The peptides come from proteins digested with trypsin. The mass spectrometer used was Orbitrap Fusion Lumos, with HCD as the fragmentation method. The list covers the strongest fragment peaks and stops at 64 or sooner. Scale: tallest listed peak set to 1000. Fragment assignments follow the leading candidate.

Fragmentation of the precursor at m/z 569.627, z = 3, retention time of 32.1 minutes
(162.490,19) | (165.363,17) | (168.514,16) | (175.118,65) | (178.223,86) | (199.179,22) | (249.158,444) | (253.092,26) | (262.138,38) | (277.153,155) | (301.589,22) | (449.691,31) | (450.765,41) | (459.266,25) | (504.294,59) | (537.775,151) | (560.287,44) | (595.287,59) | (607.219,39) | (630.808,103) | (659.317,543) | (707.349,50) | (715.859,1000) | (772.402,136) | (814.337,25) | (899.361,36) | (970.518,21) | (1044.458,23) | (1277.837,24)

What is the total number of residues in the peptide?
The peptide has 15 residues.

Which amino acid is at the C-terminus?
That is arginine (R).

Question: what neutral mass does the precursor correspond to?
1705.859 Da [(m/z − 1.00728) × 3].

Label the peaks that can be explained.
m/z 715.86: y13 2+
m/z 659.32: y12 2+
m/z 249.16: a2
m/z 277.15: b2
m/z 537.78: y9 2+
m/z 772.40: y14 2+
m/z 630.81: y11 2+
m/z 175.12: y1
m/z 504.29: y4
m/z 595.29: y10 2+
m/z 707.35: y13-NH3 2+

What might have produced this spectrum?
YLLGADQNGRDVMVR 0.99

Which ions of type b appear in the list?
b2.

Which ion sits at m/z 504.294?
The m/z 504.294 peak is y4, meaning the last 4 residues (VMVR), charge 1+.

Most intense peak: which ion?
What appears at m/z 715.859 is y13 2+, namely the last 13 residues (LGADQNGRDVMVR), charge 2+.

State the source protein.
Binding-protein-dependent transport systems inner membrane component (MSMEI_0626, I7FWQ8), residues 98 to 112.